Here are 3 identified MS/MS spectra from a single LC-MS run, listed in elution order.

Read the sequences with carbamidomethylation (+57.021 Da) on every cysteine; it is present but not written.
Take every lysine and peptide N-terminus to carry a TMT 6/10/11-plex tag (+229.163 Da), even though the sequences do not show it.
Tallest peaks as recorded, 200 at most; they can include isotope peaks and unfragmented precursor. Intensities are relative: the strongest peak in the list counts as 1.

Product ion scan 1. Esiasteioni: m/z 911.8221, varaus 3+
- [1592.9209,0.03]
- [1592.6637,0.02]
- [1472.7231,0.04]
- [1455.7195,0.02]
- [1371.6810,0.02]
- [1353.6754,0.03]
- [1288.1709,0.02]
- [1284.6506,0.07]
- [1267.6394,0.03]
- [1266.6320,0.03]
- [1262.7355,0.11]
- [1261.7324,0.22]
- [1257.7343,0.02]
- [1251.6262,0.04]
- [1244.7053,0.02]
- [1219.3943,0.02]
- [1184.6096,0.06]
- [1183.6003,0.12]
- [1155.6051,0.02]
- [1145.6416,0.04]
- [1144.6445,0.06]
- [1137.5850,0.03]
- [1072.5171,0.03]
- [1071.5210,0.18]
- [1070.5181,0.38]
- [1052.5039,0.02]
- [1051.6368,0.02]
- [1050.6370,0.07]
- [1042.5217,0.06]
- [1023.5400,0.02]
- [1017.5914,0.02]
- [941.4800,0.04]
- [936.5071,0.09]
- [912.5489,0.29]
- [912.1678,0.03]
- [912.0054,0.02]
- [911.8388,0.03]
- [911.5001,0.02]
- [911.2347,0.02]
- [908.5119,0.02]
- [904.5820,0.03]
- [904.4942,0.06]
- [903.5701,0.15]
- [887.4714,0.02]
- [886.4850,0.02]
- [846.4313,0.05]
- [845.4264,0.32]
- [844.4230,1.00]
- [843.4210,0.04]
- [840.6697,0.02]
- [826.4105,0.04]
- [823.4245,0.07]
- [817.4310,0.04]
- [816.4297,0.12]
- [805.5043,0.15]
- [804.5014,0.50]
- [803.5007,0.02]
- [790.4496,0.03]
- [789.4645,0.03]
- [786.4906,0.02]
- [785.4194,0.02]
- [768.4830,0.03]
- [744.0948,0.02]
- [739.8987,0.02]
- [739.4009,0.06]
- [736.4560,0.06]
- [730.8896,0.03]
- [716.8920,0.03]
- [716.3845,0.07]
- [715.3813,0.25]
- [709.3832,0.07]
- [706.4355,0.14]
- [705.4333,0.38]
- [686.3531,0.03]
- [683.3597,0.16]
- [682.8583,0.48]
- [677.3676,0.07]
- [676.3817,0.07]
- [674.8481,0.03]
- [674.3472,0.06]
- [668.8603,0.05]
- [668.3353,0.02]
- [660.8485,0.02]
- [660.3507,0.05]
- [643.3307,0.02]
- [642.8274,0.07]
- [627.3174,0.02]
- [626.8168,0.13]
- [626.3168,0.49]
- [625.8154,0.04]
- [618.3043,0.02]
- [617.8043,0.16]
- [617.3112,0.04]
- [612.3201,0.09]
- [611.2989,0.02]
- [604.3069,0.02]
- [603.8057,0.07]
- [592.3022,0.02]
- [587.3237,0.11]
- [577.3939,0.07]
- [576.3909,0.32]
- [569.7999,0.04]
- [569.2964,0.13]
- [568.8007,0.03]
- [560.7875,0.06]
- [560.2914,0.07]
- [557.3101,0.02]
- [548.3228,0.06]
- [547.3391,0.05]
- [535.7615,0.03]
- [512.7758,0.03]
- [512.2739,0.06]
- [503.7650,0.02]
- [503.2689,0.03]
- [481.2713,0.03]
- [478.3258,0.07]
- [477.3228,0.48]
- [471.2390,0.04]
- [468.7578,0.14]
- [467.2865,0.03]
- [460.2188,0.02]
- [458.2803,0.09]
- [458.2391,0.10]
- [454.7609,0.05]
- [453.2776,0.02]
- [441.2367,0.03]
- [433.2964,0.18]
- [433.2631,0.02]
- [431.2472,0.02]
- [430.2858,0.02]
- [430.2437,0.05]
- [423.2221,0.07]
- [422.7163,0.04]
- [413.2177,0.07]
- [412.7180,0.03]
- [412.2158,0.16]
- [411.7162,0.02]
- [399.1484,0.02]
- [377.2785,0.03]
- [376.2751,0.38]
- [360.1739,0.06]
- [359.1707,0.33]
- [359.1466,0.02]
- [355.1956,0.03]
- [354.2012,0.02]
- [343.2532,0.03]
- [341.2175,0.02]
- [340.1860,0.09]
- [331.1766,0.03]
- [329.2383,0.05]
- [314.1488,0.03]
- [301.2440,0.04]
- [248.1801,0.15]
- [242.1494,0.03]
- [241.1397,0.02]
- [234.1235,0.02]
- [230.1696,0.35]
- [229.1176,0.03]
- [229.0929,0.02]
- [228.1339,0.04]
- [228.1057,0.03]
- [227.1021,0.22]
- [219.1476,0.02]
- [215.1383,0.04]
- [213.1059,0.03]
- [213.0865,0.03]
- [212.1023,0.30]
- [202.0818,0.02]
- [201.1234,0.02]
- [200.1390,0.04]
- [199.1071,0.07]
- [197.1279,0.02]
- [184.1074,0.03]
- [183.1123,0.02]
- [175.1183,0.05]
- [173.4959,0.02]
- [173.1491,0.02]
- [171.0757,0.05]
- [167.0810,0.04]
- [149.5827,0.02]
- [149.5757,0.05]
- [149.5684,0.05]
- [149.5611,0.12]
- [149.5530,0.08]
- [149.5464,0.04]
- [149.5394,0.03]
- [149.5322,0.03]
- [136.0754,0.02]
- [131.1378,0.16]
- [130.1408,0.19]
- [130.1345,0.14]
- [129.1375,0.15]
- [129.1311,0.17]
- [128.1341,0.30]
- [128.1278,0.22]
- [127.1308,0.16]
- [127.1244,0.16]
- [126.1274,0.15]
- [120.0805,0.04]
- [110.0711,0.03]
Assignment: VEEQEPELTSTPNFVVEVTK - 99%
Chemical formula: C116[13C]8H199N25[15N]2O41
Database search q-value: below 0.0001
Residues whose order the peaks leave open: P12-N13
Labelled peaks: 376.28 is y1 | 477.32 is y2 | 576.39 is y3 | 705.43 is y4 | 804.50 is y5 | 903.57 is y6 | 1050.64 is y7 | 1261.73 is y9 | 716.38 is y17^3 | 329.24 is b1 | 458.28 is b2 | 587.32 is b3 | 715.38 is b4 | 844.42 is b5 | 941.48 is b6 | 1070.52 is b7 | 1183.60 is b8 | 1284.65 is b9 | 1371.68 is b10 | 1472.72 is b11 | 786.49 is y5-H2O | 1244.71 is y9-NH3 | 826.41 is b5-H2O | 1052.50 is b7-H2O | 1266.63 is b9-H2O | 1353.68 is b10-H2O | 301.24 is a1 | 430.29 is a2 | 816.43 is a5 | 1042.52 is a7 | 1155.61 is a8 | 183.11 is int. VT-H2O | 184.11 is int. PN-CO | 197.13 is int. LT-H2O | 199.11 is int. TP | 201.12 is int. VT | 212.10 is int. PN | 215.14 is int. LT | 227.10 is int. EP | 229.12 is int. VE | 340.19 is int. PEL | 359.17 is int. PNF | 441.24 is int. PELT | 458.24 is int. PNFV | 460.22 is int. TPNF | 557.31 is int. PNFVV | 686.35 is int. PNFVVE | 120.08 is imm. F | 230.17 is cleaved tag | 126.13 is tag reporter | 127.12 is tag reporter | 127.13 is tag reporter | 128.13 is tag reporter | 128.13 is tag reporter | 129.13 is tag reporter | 129.14 is tag reporter | 130.13 is tag reporter | 130.14 is tag reporter | 131.14 is tag reporter | 213.11 is int. PN iso1 | 228.11 is int. EP iso1 | 360.17 is int. PNF iso1 | 377.28 is y1 iso1 | 478.33 is y2 iso1 | 577.39 is y3 iso1 | 706.44 is y4 iso1 | 805.50 is y5 iso1 | 817.43 is a5 iso1 | 845.43 is b5 iso1 | 846.43 is b5 iso2 | 1051.64 is y7 iso1 | 1071.52 is b7 iso1 | 1072.52 is b7 iso2 | 1184.61 is b8 iso1 | 1262.74 is y9 iso1 | 1267.64 is b9-H2O iso1

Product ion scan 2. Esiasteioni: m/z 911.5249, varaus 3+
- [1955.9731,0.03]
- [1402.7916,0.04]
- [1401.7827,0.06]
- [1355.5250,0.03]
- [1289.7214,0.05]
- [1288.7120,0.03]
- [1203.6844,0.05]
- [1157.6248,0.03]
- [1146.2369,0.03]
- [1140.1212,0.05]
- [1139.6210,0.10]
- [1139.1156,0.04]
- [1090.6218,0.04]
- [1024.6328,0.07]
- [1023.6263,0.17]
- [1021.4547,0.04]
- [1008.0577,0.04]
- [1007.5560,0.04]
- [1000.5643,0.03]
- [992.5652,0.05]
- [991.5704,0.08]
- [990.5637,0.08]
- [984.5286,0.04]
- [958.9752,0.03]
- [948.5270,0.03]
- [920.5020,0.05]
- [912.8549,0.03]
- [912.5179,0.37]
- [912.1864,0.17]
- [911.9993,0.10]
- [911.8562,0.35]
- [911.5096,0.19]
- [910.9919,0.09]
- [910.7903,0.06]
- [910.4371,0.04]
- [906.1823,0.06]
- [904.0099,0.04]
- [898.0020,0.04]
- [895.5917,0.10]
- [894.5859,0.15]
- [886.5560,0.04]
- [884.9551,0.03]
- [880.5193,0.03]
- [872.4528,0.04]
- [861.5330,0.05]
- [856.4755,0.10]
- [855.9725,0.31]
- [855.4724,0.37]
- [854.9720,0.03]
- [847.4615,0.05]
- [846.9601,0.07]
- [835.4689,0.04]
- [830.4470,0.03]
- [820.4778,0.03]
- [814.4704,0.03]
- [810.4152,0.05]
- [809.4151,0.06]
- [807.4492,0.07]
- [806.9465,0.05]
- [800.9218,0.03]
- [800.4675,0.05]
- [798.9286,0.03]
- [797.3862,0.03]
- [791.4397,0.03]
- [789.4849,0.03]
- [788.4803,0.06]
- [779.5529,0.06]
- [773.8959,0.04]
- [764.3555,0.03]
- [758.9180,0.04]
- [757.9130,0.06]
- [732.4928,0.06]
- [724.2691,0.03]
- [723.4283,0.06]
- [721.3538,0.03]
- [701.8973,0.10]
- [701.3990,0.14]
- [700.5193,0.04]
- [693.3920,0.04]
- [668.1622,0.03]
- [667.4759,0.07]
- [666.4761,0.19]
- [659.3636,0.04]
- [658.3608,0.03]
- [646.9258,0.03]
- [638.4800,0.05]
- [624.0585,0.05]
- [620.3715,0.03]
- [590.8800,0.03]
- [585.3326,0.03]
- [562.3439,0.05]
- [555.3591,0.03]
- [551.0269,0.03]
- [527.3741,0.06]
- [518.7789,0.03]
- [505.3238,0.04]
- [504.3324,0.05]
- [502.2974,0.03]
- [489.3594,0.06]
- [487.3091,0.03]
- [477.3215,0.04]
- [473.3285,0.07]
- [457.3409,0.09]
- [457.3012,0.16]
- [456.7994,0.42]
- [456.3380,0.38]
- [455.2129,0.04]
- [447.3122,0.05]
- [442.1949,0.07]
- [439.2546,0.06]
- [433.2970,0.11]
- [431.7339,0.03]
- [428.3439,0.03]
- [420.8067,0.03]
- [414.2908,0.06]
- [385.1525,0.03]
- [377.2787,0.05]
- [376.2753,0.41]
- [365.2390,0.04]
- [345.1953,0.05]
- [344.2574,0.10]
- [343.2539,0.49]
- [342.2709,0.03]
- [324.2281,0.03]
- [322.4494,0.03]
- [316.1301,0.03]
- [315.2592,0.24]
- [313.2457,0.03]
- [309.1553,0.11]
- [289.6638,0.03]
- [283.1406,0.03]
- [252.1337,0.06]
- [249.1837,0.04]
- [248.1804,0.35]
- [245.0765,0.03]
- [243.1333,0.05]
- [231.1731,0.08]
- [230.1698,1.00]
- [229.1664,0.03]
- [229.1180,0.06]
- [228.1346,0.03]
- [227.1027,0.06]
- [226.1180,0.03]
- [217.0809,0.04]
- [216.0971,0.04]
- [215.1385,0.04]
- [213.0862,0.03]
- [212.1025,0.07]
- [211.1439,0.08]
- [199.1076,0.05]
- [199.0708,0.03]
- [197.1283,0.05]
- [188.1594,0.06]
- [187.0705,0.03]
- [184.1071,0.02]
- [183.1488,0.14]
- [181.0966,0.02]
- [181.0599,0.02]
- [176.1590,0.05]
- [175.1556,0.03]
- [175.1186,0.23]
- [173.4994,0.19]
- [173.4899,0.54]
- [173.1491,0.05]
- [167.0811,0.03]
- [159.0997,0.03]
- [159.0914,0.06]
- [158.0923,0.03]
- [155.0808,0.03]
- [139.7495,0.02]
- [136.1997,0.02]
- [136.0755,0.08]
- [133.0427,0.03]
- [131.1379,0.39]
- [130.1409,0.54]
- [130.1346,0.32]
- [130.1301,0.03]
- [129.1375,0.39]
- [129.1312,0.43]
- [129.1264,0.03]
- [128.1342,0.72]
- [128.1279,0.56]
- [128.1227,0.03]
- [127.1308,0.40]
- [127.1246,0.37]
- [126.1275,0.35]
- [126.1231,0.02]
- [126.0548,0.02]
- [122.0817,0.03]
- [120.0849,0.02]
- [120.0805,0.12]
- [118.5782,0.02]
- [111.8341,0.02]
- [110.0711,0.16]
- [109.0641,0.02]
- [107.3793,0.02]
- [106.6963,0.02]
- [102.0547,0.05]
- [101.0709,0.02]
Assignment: ILPILDEPPNPTNVEESLKR - 99%
Chemical formula: C117[13C]8H208N28[15N]2O37
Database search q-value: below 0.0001
Residues whose order the peaks leave open: P3-I4, P9-N10, P11-T12, N13-E15, S17-K19
Labelled peaks: 175.12 is y1 | 732.49 is y4 | 861.53 is y5 | 1203.68 is y8 | 1401.78 is y10 | 701.40 is y10^2 | 806.95 is y12^2 | 855.47 is y13^2 | 1139.12 is y18^2 | 343.25 is b1 | 456.34 is b2 | 666.48 is b4 | 779.55 is b5 | 894.59 is b6 | 1023.63 is b7 | 158.09 is y1-NH3 | 846.96 is y13-NH3^2 | 315.26 is a1 | 428.34 is a2 | 638.48 is a4 | 309.16 is int. PPN | 324.23 is int. LPI | 439.25 is int. PILD | 455.21 is int. LDEP | 102.05 is imm. E | 230.17 is cleaved tag | 126.12 is tag reporter | 126.13 is tag reporter | 127.12 is tag reporter | 127.13 is tag reporter | 128.12 is tag reporter | 128.13 is tag reporter | 128.13 is tag reporter | 129.13 is tag reporter | 129.13 is tag reporter | 129.14 is tag reporter | 130.13 is tag reporter | 130.13 is tag reporter | 130.14 is tag reporter | 131.14 is tag reporter | 231.17 is cleaved tag iso1 | 344.26 is b1 iso1 | 457.34 is b2 iso1 | 667.48 is b4 iso1 | 701.90 is y10^2 iso1 | 807.45 is y12^2 iso1 | 847.46 is y13-NH3^2 iso1 | 855.97 is y13^2 iso1 | 856.48 is y13^2 iso2 | 895.59 is b6 iso1 | 1024.63 is b7 iso1 | 1139.62 is y18^2 iso1 | 1140.12 is y18^2 iso2 | 1402.79 is y10 iso1

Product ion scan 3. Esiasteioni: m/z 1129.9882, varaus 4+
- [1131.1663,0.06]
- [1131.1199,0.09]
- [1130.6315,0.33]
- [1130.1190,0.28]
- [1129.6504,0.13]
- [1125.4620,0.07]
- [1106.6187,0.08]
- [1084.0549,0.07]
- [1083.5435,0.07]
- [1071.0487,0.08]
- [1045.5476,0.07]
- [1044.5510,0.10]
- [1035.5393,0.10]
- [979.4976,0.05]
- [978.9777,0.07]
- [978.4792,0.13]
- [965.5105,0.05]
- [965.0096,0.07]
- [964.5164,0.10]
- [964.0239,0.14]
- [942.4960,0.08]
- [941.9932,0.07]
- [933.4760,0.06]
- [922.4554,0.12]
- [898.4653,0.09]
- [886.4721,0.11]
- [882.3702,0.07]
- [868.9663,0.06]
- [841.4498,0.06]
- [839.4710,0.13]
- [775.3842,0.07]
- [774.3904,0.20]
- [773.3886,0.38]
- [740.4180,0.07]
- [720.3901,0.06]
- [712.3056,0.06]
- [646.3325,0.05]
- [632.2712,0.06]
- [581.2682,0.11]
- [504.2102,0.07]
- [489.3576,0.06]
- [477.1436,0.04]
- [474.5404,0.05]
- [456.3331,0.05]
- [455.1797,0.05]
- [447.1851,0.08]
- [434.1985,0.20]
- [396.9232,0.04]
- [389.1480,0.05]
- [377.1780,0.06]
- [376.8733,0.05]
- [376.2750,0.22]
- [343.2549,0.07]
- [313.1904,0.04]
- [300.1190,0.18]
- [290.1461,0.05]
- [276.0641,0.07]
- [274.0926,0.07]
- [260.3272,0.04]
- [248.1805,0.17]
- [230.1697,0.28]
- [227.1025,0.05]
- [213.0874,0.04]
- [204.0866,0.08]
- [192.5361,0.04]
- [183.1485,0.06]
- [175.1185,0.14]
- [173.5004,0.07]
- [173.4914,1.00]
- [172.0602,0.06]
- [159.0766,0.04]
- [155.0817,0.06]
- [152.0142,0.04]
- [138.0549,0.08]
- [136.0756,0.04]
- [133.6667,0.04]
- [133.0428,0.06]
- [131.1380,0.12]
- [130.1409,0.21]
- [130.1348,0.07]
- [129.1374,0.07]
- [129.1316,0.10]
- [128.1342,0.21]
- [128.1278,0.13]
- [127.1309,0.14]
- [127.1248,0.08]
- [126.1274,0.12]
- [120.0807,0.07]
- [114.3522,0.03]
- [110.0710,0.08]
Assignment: EGVMEFLLANHPLDCPICDQGGECDLQDQSM[+15.9949]MFGSDR - 85%; alternatively EGVMEFLLANHPLDCPICDQGGECDLQDQSMM[+15.9949]FGSDR - 5%
These differ only in where the modification sits.
Chemical formula: C184[13C]4H291N50[15N]O66S6
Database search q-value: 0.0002
Residues whose order the peaks leave open: E1-M4, L8-D14, P16-I17, C18-M31
Labelled peaks for the leading candidate: 175.12 is y1 | 290.15 is y2 | 377.18 is y3 | 434.20 is y4 | 581.27 is y5 | 712.31 is y6 | 646.33 is b4 | 775.38 is b5 | 922.46 is b6 | 1035.54 is b7 | 898.47 is b14^2 | 978.48 is b15^2 | 1083.54 is b17^2 | 882.37 is y8-CH4SO | 1125.46 is y10-CH4SO | 389.15 is int. LDC | 110.07 is imm. H | 120.08 is imm. F | 133.04 is imm. C(cam) | 230.17 is cleaved tag | 126.13 is tag reporter | 127.12 is tag reporter | 127.13 is tag reporter | 128.13 is tag reporter | 128.13 is tag reporter | 129.13 is tag reporter | 129.14 is tag reporter | 130.13 is tag reporter | 130.14 is tag reporter | 131.14 is tag reporter | 978.98 is b15^2 iso1

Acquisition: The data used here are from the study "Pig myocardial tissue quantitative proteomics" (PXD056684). Sample from Sus scrofa domesticus. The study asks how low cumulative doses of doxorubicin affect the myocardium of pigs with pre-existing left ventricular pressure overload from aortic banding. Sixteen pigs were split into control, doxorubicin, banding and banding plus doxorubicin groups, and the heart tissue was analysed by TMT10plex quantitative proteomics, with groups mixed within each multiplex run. Conditions of this sample: strain: Large White; material: myocardial tissue. The enzyme used for digestion was trypsin. Tandem mass spectra were obtained on Orbitrap Fusion by means of HCD fragmentation.